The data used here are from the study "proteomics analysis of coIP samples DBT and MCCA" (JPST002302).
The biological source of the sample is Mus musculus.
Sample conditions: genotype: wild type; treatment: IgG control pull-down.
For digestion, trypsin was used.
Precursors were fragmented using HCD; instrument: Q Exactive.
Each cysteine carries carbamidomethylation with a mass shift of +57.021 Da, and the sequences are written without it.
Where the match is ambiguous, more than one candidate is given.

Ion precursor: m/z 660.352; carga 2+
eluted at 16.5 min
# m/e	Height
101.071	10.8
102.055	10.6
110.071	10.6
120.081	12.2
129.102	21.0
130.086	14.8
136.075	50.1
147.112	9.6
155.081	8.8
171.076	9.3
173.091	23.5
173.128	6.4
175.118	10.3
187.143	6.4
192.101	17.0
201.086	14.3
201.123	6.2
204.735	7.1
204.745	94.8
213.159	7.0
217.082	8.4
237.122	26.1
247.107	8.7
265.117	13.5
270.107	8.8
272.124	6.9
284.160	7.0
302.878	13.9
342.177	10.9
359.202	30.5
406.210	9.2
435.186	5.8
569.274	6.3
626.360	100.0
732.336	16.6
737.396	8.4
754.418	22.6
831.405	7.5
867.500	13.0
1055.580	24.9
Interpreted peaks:
- y1, 175.118
- y3, 359.202
- y6, 626.360
- y7, 754.418
- y8, 867.500
- y10, 1055.580
- b2, 265.117
- y3-NH3, 342.177
- y7-NH3, 737.396
- b2-H2O, 247.107
- b4-H2O, 435.186
- a2, 237.122
- internal PG, 155.081
- immonium Q, 101.071
- immonium Y, 136.075
Match: YTSTLQPGIPSR
Estimated confidence: 0.99
Modified residues: none | Molecular formula: C58H94N16O19 | Monoisotopic mass: 1318.6881 Da | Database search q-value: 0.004 | Peptide ends: one end was not made by the enzyme